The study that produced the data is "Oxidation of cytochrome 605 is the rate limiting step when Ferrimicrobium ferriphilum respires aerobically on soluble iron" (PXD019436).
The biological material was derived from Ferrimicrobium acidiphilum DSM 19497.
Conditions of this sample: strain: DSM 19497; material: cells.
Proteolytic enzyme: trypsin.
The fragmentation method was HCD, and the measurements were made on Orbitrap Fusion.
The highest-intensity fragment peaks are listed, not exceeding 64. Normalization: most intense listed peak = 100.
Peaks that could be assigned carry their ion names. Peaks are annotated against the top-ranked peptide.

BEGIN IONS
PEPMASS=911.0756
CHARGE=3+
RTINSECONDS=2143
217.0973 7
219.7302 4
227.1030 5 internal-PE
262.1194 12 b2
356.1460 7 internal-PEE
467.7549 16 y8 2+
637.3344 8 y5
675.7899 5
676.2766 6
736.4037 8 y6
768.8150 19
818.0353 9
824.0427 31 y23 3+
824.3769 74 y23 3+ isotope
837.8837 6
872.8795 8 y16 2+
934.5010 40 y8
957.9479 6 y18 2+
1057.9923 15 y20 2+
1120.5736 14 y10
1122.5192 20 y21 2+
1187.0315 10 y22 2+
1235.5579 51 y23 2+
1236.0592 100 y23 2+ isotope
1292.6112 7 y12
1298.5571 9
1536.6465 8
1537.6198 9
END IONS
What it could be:
  FNPEEAEAVAHEDGDGEPTVSEVFR	90%
Intensity explained: 84%; Bond coverage: 11 of 24; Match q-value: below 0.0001; Species: Ferrimicrobium acidiphilum